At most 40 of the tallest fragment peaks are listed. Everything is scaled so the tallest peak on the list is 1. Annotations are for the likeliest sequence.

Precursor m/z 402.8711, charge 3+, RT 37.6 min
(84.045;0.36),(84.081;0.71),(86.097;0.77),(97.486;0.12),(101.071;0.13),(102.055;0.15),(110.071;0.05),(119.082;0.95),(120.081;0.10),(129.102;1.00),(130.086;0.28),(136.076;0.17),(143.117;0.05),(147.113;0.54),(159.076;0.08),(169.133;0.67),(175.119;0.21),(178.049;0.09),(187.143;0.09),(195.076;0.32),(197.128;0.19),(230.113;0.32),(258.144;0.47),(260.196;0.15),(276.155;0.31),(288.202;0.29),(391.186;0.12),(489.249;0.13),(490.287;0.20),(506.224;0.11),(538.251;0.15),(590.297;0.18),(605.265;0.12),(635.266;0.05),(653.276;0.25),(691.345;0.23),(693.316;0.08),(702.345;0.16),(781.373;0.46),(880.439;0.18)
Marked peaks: 147.113: y1+, 276.155: y2+, 391.186: y3+, 538.251: y4+, 653.276: y5+, 781.373: y6+, 880.439: y7+, 489.249: y8++, 230.113: b2+, 129.102: y1-H2O+, 130.086: y1-NH3+, 258.144: y2-H2O+, 635.266: y5-H2O+, 506.224: int. KDFD, 702.345: int. PVKDFD, 84.045: immonium E-H2O, 84.081: immonium K-NH3, 101.071: immonium Q, 102.055: immonium E, 120.081: immonium F
Ranked matches:
- TQPVKDFDEK (0.99)
Mods: none
Chemical formula: C53H83N13O19
Calculated mass: 1205.5928 Da
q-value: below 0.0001
Protein: Glycylpeptide N-tetradecanoyltransferase (NMT1, P14743)
Position in protein: 43-52
Precursor neutral mass: 1205.591 Da
Residues the ladder does not order: T1-Q2

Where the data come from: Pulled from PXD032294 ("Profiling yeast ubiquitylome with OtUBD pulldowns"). The sample material stems from Saccharomyces cerevisiae. The study tests an affinity resin built from a high-affinity ubiquitin-binding domain (OtUBD) for enriching ubiquitylated proteins from budding yeast lysates. One experiment compares OtUBD resin with a control resin under native and denaturing lysis. A second compares OtUBD-enriched ubiquitylomes of wild-type yeast with E3 ligase deletion strains (bre1Δ, pib1Δ) by label-free quantitation. Sample details: material: whole cell lysate, affinity pulldown eluate; medium: YPD; time: mid-exponential phase. Protein cleavage by trypsin. Measured on Q Exactive.